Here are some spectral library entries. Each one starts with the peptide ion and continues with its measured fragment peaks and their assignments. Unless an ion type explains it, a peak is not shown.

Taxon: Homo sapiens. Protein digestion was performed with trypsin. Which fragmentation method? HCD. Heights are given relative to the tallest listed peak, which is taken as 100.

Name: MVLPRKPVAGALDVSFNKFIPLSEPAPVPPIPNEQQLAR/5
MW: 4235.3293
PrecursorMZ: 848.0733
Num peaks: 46
120.081 1 imm F
141.102 3 int. PA-CO
169.097 5 int. PA
169.134 13 int. PV-CO
175.119 4 y1
183.149 7 int. LP-CO
195.114 3 int. PP
197.129 4 int. PV
203.122 4 a2
211.144 4 int. LP
212.104 2 int. PN
231.117 4 b2
246.155 2 y2
266.150 5 int. PAP
280.165 2 int. PLS-H2O
298.175 2 int. PLS
308.197 20 int. PPI
314.134 1 int. SEP
341.146 2 int. PNE
344.200 3 b3
359.239 1 y3
365.219 12 int. PAPV
427.219 8 int. PLSE
478.252 18 y8++
487.299 2 y4
504.317 1 int. PVPPI
524.270 3 int. PLSEP
595.309 6 int. PLSEPA
615.359 4 y5
623.338 2 y11-NH3++
631.847 100 y11++
674.893 3 b13++
724.426 1 b14++
725.443 1 b6
729.906 2 y13++
730.409 2 y13++ iso1
744.405 4 y6
858.448 3 y7
870.817 2 b24+++
955.497 33 y8
1068.585 2 y9
1092.624 15 b20++
1165.631 8 y10
1197.692 2 b22++
1262.686 12 y11
1305.736 5 b24++
Confidence: 99%